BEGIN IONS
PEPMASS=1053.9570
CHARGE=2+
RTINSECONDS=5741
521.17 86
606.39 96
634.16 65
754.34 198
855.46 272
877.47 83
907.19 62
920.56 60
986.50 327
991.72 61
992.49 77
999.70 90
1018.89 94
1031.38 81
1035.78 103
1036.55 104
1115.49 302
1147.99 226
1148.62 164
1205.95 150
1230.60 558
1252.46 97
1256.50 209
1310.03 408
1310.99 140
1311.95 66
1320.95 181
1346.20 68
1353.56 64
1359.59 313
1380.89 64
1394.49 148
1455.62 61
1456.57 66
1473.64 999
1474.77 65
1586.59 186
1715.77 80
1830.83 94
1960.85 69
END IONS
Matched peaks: 754.34 -> y6 | 855.46 -> y7 | 986.50 -> y8 | 1115.49 -> y9 | 1230.60 -> y10 | 1359.59 -> y11 | 1473.64 -> y12 | 1586.59 -> y13 | 1715.77 -> y14 | 1830.83 -> y15 | 521.17 -> b4 | 634.16 -> b5 | 877.47 -> b7 | 992.49 -> b8 | 1252.46 -> b10 | 1353.56 -> b11 | 1960.85 -> b16 | 1455.62 -> y12-H2O | 1456.57 -> y12-NH3 | 606.39 -> a5 | 1474.77 -> y12 M+1
Likeliest peptide: LYDEINEDEMTSEDYLK (confidence 0.99)
Theoretical neutral mass: 2105.8987 Da | Intensity explained: 63% | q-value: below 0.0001 | Measured neutral mass: 2105.899 Da | Order not fixed by the main ion series: L1-Y2, S12-L16

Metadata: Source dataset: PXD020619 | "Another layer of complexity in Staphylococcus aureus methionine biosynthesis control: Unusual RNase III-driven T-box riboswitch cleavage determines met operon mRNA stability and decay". Sampled organism(s): Staphylococcus aureus subsp. aureus str. Newman. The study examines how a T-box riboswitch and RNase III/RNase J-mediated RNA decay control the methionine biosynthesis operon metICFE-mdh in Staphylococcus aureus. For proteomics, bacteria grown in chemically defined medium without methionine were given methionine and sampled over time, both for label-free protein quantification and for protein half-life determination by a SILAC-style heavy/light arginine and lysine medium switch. Experimental condition: strain: Newman; material: cells; medium: chemically defined medium without methionine; treatment: methionine addition after methionine deprivation; dose: 10 mM methionine; time: 240 min after methionine addition; method: Orbitrap Elite, label-free. The protein sample was treated with trypsin for digestion. Fragmentation technique: CID. Fragment m/z values are accurate only to about 0.5.